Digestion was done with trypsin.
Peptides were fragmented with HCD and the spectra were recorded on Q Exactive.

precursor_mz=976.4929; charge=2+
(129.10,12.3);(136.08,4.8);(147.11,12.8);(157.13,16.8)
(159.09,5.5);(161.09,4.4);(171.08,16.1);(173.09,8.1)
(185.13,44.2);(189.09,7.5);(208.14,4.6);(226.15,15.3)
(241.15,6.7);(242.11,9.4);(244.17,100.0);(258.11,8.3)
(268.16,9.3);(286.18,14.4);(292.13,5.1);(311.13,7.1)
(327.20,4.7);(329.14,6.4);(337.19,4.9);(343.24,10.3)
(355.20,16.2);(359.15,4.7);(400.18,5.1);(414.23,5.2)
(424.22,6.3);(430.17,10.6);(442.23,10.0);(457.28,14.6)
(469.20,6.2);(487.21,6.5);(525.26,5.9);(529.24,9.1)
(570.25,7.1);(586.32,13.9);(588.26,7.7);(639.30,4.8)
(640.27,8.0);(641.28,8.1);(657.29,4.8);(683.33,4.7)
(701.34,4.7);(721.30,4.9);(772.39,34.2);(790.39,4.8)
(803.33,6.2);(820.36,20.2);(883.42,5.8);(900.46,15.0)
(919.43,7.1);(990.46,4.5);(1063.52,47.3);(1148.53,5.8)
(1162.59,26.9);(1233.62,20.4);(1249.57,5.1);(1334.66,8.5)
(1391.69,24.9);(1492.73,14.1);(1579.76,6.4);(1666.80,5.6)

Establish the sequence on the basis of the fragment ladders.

Precursor neutral mass is 1950.971 Da (m/z 976.4929, charge state 2+).

y series (read from the C-terminus; start 19.018, water plus a proton):
y1 147.11: +128.09 = K
y2 244.17: +97.06 = P
y3 343.24: +99.07 = V
y4 457.28: +114.04 = N
y5 586.32: +129.04 = E
y6 772.39: +186.07 = W
y7 900.46: +128.07 = Q
y8 1063.52: +163.06 = Y
y9 1162.59: +99.07 = V
y10 1233.62: +71.03 = A
y11 1334.66: +101.04 = T
y12 1391.69: +57.03 = G
y13 1492.73: +101.04 = T
y14 1579.76: +87.03 = S
y15 1666.80: +87.04 = S
MH+ minus the last y ion: 285.18 = an unread stretch

The b series is read from the N-terminus and starts from a proton (1.007):
b2 185.13: +184.12 = tentatively A + L/I, order unknown
b3 286.18: +101.05 = T
b 790.39: +504.21 = an unread stretch

What the steps support is {184.12}TSSTGTAVYQWENVPK; they leave the rest open.

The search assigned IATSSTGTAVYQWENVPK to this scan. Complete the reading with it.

IA weighs 184.121, for the gap of 184.12.
Peptide mass: 1950.969 Da (calculated).

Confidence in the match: confident
Peak annotations: 147.11 = y1 +K; 244.17 = y2 +P; 343.24 = y3 +V; 457.28 = y4 +N; 586.32 = y5 +E; 772.39 = y6 +W; 900.46 = y7 +Q; 1063.52 = y8 +Y; 1162.59 = y9 +V; 1233.62 = y10 +A; 1334.66 = y11 +T; 1391.69 = y12 +G; 1492.73 = y13 +T; 1579.76 = y14 +S; 1666.80 = y15 +S; 185.13 = b2 +IA; 286.18 = b3 +T; 790.39 = b9; 129.10 = y1-H2O; 226.15 = y2-H2O; 883.42 = y7-NH3; 268.16 = b3-H2O; 355.20 = b4-H2O; 442.23 = b5-H2O; 701.34 = b8-H2O; 157.13 = a2; 161.09 = int. TS-CO; 171.08 = int. TS-H2O; 173.09 = int. AT; 189.09 = int. TS; 292.13 = int. YQ; 430.17 = int. WEN; 529.24 = int. WENV; 136.08 = imm Y; 159.09 = imm W